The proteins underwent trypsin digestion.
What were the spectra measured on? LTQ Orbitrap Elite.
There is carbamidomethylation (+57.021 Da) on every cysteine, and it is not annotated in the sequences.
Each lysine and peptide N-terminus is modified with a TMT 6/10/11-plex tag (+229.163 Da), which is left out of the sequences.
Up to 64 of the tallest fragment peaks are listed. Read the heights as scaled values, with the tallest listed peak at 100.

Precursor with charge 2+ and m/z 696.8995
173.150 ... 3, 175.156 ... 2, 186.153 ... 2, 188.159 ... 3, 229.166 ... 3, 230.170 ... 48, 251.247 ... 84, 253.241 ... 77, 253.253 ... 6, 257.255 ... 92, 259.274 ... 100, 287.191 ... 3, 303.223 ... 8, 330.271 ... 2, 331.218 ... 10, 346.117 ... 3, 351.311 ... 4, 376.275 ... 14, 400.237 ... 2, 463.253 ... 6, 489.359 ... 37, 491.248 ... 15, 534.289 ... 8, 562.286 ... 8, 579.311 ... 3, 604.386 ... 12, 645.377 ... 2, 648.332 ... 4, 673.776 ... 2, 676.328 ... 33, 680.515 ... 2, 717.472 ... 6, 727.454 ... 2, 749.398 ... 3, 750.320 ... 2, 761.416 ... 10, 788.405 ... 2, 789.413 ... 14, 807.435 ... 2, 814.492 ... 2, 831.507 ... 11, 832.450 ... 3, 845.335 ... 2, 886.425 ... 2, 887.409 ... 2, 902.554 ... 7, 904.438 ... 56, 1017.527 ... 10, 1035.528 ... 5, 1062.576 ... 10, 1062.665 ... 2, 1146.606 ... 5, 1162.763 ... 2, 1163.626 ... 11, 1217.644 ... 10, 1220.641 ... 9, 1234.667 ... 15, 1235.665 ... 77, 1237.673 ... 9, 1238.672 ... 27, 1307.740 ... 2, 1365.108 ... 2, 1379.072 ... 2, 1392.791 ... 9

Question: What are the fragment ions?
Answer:
mz,ion
904.438,b6
230.170,cleaved tag
489.359,y2
676.328,b4
491.248,b2
376.275,y1
789.413,b5
604.386,y3
831.507,y5
761.416,a5
1062.576,y7
1017.527,b7
331.218,b1
1392.791,precursor
303.223,a1
562.286,b3
534.289,a3
902.554,y6
463.253,a2
717.472,y4
648.332,a4
346.117,internal CAN
887.409,b6-NH3
886.425,b6-H2O
814.492,y5-NH3

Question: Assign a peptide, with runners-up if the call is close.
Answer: TCANIDLK
Assignment confidence: 99%